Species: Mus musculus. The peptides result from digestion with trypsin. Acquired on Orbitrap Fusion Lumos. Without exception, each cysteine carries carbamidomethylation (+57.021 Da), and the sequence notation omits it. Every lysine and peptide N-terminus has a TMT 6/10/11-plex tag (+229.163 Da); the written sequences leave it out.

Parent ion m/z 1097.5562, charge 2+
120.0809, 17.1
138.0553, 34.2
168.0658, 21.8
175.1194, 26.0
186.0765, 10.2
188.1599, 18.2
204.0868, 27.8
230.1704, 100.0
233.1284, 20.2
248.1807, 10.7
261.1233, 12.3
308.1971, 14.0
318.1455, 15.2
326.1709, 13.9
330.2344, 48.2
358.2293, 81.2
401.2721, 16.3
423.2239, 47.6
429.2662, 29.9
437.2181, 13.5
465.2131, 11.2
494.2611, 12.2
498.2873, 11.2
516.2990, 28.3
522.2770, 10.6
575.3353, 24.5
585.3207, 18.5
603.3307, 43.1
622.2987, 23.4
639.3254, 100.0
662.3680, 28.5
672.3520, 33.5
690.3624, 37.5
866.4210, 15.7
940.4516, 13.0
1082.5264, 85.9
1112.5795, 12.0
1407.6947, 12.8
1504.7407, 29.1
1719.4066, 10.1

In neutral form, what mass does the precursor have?
2193.098 Da [(m/z − 1.00728) × 2].

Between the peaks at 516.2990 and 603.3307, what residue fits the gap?
The residue mass of serine (S) is 87.0320, which matches the gap of 87.0317.

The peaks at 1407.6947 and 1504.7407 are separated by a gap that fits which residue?
The difference is 97.0460, which corresponds to proline (P), residue mass 97.0528.

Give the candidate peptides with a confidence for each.
- QASSSPPIDAATAEPYGFR (0.99)

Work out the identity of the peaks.
imm F (120.0809) | y_1 (175.1194) | whole tag (230.1704) | PY-CO internal (233.1284) | PY internal (261.1233) | PPI internal (308.1971) | PYG internal (318.1455) | PID internal (326.1709) | a_1 (330.2344) | b_1 (358.2293) | a_2 (401.2721) | PPID internal (423.2239) | b_2 (429.2662) | PYGF internal (465.2131) | PPIDA internal (494.2611) | b_3-H2O (498.2873) | b_3 (516.2990) | a_4 (575.3353) | b_4-H2O (585.3207) | b_4 (603.3307) | y_5-NH3 (622.2987) | y_5 (639.3254) | a_5 (662.3680) | b_5-H2O (672.3520) | b_5 (690.3624) | y_8 (940.4516) | y_10 (1082.5264) | b_9 (1112.5795) | y_13 (1407.6947) | y_14 (1504.7407)

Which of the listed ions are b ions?
b1, b2, b3, b4, b5 and b9.

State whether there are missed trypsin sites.
No missed sites.